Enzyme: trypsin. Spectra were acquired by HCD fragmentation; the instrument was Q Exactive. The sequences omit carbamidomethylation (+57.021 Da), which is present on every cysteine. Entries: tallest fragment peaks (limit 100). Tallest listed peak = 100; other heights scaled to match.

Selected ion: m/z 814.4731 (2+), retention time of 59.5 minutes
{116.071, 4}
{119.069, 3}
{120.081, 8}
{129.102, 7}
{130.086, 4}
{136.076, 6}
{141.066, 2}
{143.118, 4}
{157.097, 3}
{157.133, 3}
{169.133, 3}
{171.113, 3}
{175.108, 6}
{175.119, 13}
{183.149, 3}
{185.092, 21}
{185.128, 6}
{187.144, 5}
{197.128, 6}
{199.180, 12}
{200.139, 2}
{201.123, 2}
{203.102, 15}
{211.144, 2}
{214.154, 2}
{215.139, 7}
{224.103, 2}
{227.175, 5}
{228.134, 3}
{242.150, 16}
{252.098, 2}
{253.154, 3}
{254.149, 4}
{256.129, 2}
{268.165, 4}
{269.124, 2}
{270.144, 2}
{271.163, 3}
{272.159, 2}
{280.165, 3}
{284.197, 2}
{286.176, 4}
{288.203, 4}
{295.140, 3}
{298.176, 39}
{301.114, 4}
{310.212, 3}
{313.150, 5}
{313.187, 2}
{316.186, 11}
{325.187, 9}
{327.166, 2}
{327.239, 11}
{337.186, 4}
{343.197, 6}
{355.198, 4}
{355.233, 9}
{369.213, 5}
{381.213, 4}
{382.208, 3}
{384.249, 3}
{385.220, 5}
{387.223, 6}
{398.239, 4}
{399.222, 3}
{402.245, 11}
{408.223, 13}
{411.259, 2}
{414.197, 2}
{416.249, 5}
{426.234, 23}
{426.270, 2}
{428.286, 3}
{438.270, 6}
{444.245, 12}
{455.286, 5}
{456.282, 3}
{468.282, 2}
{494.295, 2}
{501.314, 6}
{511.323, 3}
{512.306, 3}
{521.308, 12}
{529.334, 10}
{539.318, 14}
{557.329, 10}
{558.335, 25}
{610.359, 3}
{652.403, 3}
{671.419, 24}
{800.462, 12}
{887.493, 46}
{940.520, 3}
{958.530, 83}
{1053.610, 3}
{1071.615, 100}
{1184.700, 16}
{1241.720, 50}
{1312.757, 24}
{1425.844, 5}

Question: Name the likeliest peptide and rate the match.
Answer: TTLAGIIASELGVNLR
P(correct): 0.99

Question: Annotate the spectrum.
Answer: 129.102 -> GV-CO internal | 143.118 -> GI-CO internal | 157.097 -> GV internal | 157.133 -> LA-CO internal | 171.113 -> GI internal | 175.108 -> a2 | 175.119 -> y1 | 185.092 -> b2-H2O | 185.128 -> LA internal | 187.144 -> TL-CO internal | 197.128 -> TL-H2O internal | 199.180 -> II-CO internal | 200.139 -> NL-CO internal | 203.102 -> b2 | 215.139 -> TL internal | 227.175 -> II internal | 228.134 -> NL internal | 242.150 -> LAG internal | 254.149 -> IAS-H2O internal | 268.165 -> TLA-H2O internal | 272.159 -> IAS internal | 284.197 -> GII internal | 286.176 -> TLA internal | 288.203 -> y2 | 298.176 -> b3-H2O | 316.186 -> b3 | 343.197 -> TLAG internal | 355.233 -> LAGI internal | 369.213 -> b4-H2O | 385.220 -> y3-NH3 | 387.223 -> b4 | 399.222 -> ELGV internal | 402.245 -> y3 | 416.249 -> a5 | 426.234 -> b5-H2O | 444.245 -> b5 | 501.314 -> y4 | 529.334 -> a6 | 539.318 -> b6-H2O | 557.329 -> b6 | 558.335 -> y5 | 652.403 -> b7-H2O | 671.419 -> y6 | 800.462 -> y7 | 887.493 -> y8 | 940.520 -> y9-H2O | 958.530 -> y9 | 1053.610 -> y10-H2O | 1071.615 -> y10 | 1184.700 -> y11 | 1241.720 -> y12 | 1312.757 -> y13 | 1425.844 -> y14

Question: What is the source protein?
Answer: Holliday junction branch migration complex subunit RuvB (ruvB, A3DBU4, Acetivibrio thermocellus), residues 66 to 81.

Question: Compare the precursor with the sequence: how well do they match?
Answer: Compared with the calculated m/z (814.4725), the error amounts to +0.7 ppm.

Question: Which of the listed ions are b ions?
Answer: b2, b3, b4, b5 and b6.

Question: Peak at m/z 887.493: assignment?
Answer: The ion y8 gives the peak at m/z 887.493; it corresponds to the last 8 residues (SELGVNLR), charge 1+.